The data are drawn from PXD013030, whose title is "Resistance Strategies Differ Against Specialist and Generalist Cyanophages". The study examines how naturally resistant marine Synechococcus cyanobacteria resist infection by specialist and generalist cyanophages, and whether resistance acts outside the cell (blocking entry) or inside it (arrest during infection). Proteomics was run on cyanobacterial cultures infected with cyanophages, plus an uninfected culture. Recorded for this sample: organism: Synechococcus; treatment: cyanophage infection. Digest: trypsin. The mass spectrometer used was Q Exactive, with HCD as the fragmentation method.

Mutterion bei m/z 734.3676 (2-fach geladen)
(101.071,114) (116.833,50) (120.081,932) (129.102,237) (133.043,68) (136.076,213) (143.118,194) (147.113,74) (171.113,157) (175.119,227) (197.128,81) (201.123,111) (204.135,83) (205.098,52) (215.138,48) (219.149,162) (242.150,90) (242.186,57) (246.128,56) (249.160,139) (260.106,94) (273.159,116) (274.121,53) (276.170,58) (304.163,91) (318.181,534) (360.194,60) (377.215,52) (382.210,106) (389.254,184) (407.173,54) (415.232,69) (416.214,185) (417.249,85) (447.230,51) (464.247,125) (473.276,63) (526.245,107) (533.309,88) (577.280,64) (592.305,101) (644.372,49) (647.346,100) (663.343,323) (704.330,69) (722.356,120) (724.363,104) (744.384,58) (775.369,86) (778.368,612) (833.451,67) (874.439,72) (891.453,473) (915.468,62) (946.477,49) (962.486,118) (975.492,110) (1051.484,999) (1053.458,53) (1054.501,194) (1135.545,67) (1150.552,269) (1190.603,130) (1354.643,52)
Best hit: LGFVC[Carbamidomethyl]LDAQSTTR
Estimated confidence: 99%
Elemental formula: C62H102N18O21S; Mass error: +1.3 ppm; Explained intensity: 62%; Bonds covered: 12 of 12
Fragment assignments: 175.119 is y(1), 276.170 is y(2), 377.215 is y(3), 464.247 is y(4), 592.305 is y(5), 663.343 is y(6), 778.368 is y(7), 891.453 is y(8), 1051.484 is y(9), 526.245 is y(9)^2, 1150.552 is y(10), 1354.643 is y(12), 171.113 is b(2), 318.181 is b(3), 417.249 is b(4), 577.280 is b(5), 143.118 is a(2), 389.254 is a(4), 205.098 is internal-GF, 246.128 is internal-C[Carbamidomethyl]L-CO, 260.106 is internal-VC[Carbamidomethyl], 274.121 is internal-C[Carbamidomethyl]L, 407.173 is internal-FVC[Carbamidomethyl], 101.071 is imm. Q, 120.081 is imm. F, 133.043 is imm. C(cam)